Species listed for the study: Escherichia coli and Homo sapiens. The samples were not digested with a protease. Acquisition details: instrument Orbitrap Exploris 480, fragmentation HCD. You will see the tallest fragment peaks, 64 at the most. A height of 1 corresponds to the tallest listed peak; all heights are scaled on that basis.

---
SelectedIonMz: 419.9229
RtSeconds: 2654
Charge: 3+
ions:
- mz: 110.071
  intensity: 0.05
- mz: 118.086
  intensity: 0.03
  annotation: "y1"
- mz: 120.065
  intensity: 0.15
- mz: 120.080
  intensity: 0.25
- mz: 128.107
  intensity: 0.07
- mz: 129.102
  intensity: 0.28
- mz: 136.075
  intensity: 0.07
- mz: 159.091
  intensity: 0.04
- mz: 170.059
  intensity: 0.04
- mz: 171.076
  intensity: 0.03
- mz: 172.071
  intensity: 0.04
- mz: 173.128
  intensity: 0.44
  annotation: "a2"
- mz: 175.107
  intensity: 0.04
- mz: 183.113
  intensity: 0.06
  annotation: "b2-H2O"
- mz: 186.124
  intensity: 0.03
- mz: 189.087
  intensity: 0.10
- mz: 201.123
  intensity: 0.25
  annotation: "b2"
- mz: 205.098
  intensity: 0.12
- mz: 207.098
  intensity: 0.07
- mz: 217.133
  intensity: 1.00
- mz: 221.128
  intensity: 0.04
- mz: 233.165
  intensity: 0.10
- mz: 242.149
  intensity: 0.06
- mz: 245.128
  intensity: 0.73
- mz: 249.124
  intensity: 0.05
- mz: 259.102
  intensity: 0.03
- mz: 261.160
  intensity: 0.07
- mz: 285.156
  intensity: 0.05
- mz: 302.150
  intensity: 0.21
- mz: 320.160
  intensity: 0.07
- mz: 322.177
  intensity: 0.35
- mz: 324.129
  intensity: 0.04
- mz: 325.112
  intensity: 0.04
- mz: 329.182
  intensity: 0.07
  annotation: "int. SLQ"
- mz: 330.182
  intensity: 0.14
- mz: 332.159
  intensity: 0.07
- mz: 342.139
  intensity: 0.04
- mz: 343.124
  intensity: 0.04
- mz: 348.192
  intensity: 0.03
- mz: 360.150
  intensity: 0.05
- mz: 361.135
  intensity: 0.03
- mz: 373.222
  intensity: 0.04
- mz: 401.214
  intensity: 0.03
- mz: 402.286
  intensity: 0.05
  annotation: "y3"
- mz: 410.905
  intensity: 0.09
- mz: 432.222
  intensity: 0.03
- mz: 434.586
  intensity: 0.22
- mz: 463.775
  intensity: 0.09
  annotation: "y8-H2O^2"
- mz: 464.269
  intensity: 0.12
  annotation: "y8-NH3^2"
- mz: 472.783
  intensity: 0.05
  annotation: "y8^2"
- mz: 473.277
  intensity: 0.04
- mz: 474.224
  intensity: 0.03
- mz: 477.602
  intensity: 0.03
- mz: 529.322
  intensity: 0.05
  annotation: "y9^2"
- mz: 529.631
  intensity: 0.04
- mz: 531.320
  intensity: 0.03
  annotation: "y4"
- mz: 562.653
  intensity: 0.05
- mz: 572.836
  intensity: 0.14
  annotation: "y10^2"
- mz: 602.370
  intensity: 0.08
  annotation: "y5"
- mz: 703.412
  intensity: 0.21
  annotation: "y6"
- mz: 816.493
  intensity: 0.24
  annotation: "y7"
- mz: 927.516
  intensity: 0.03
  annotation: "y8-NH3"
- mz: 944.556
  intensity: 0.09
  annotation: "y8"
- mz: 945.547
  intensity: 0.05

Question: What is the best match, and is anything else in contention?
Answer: ISLQLTAEKRV, 99%

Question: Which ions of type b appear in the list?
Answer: b2.

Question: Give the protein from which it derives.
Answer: Peroxiredoxin-6 (PRDX6, P30041, Homo sapiens), residues 165 to 175.

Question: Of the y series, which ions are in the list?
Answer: y1, y3, y4, y5, y6, y7, y8, y9 and y10.

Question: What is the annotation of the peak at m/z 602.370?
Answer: The signal at m/z 602.370 corresponds to y5, namely the last 5 residues (AEKRV), charge 1+.